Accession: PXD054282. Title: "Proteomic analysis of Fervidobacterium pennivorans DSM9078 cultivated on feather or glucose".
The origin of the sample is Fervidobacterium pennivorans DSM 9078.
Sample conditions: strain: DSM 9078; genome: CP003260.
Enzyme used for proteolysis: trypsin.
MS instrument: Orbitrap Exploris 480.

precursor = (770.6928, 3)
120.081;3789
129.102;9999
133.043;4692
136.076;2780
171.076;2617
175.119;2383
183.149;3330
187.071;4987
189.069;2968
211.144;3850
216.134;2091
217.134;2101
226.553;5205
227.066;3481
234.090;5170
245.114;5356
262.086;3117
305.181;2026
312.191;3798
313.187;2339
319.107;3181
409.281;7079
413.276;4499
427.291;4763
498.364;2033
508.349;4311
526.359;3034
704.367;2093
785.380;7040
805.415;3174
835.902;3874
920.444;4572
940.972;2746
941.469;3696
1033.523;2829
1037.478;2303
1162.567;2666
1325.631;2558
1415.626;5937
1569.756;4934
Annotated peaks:
305.181 y3
1415.626 y14
262.086 b2
319.107 b3
133.043 a1
234.090 a2
120.081 imm F
Sequences that fit:
#1 C[Carbamidomethyl]TGALVGVHPFGGFNMSGTDSKA: very low
Neutral mass: 2309.057 Da